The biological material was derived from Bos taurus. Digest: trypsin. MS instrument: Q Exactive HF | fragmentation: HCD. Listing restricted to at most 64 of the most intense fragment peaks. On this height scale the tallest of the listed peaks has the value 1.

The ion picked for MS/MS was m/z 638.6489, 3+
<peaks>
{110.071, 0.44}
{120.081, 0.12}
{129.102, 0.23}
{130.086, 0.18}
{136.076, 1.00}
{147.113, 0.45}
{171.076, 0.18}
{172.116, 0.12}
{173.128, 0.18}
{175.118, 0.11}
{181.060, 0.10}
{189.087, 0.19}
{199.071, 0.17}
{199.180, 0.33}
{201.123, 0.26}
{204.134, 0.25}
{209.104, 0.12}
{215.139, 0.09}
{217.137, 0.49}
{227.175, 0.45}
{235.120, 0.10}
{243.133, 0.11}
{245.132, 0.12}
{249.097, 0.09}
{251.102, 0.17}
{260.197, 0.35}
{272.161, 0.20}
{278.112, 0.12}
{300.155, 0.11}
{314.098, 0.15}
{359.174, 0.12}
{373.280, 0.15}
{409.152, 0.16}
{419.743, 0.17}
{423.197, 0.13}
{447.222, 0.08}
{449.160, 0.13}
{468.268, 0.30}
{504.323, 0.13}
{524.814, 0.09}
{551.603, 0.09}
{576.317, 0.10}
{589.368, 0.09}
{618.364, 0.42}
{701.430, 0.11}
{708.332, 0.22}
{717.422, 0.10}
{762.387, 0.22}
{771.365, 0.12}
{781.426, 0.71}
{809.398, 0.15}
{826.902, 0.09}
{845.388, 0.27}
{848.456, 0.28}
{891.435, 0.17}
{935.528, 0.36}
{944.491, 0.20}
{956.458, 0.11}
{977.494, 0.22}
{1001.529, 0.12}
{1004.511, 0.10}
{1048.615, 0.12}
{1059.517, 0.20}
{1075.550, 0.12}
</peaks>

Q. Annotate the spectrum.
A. {"110.071": "Imm-H", "120.081": "Imm-F", "129.102": "y1-H2O", "130.086": "y1-NH3", "147.113": "y1", "204.134": "y2", "217.137": "a2", "245.132": "b2", "300.155": "internal ALD", "423.197": "y7++", "447.222": "y4", "708.332": "y6", "809.398": "b7", "826.902": "y14-NH3++", "845.388": "y7", "956.458": "b8"}

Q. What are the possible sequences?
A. MIQHALDFIHNFNEGK
ID confidence: almost certain
Runners-up: none found
Another precursor seems to contribute: ESDYYNMLLK, 2+, precursor 638.30. Ions: y2 260.197, y3 373.280, y4 504.323, y5 618.364, y6 781.426, y7 944.491, y8 1059.517